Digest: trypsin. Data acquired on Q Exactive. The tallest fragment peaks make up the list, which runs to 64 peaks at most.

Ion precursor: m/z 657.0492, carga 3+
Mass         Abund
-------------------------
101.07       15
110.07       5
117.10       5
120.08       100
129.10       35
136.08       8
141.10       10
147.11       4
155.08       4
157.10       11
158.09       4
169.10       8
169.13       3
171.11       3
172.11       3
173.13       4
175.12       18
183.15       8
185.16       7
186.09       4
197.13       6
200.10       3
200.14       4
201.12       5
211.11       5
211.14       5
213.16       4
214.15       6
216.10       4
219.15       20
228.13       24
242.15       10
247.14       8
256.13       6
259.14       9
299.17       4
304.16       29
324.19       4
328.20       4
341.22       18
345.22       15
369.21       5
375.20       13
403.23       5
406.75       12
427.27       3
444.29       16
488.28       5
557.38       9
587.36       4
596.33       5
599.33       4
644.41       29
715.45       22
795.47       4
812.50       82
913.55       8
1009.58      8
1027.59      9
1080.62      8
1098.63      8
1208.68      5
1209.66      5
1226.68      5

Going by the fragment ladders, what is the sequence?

The uncharged mass of the precursor at m/z 657.0492 (3+) is 1968.126 Da.

Beginning at water plus a proton (19.018), read the y ions from the C-terminus:
y1 175.12: +156.10 = R
y3 345.22: +170.10 = a gap that may be A + V, or G + L/I (this step gives no order)
y4 444.29: +99.07 = V
y5 557.38: +113.09 = L/I
y6 644.41: +87.03 = S
y7 715.45: +71.04 = A
y8 812.50: +97.05 = P
y9 913.55: +101.05 = T
y10 1027.59: +114.04 = N
y11 1098.63: +71.04 = A
y12 1226.68: +128.05 = Q
Gap between the last y ion and the whole peptide (MH+): 742.45 = a stretch that the mass alone does not identify

Take a proton (1.007) as the start and read the b series from the N-terminus:
b ion 157.10: +156.09 = a gap that may be R, or G + V (this step gives no order)
b ion 304.16: +147.06 = F
b ion 403.23: +99.07 = V

Across the two ladders, b 403.23 to the complement of y 1226.68: 340.23 = a stretch that the mass alone does not identify

From these steps alone: [156.09 Da]FV[340.23 Da]QANTPASLV[170.10 Da]R. Mass does not tell L from I, so L stands for either.

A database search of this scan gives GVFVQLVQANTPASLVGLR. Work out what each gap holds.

156.09 Da is GV, whose residues add up to 156.090.
340.23 Da is QLV, whose residues add up to 340.211.
170.10 Da is GL, whose residues add up to 170.106.
Total: 1968.116 Da calculated, 1968.126 Da from the precursor.

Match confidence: 99%
Explained peaks:
m/z 175.12: y1
m/z 345.22: y3
m/z 444.29: y4
m/z 557.38: y5
m/z 644.41: y6
m/z 715.45: y7
m/z 812.50: y8
m/z 406.75: y8^2
m/z 913.55: y9
m/z 1027.59: y10
m/z 1098.63: y11
m/z 1226.68: y12
m/z 157.10: b2
m/z 304.16: b3
m/z 403.23: b4
m/z 158.09: y1-NH3
m/z 328.20: y3-NH3
m/z 795.47: y8-NH3
m/z 1009.58: y10-H2O
m/z 1080.62: y11-H2O
m/z 1208.68: y12-H2O
m/z 1209.66: y12-NH3
m/z 129.10: a2
m/z 141.10: internal PA-CO
m/z 169.10: internal PA
m/z 171.11: internal GL
m/z 172.11: internal QA-CO
m/z 173.13: internal SL-CO
m/z 185.16: internal LV-CO
m/z 186.09: internal AN
m/z 200.10: internal QA
m/z 200.14: internal VQ-CO
m/z 201.12: internal SL
m/z 213.16: internal LV
m/z 214.15: internal QL-CO
m/z 216.10: internal NT
m/z 219.15: internal VF-CO
m/z 228.13: internal VQ
m/z 242.15: internal QL
m/z 247.14: internal VF
m/z 256.13: internal PAS
m/z 299.17: internal VQA
m/z 341.22: internal VQL
m/z 369.21: internal PASL
m/z 375.20: internal FVQ
m/z 488.28: internal FVQL
m/z 101.07: imm. Q
m/z 120.08: imm. F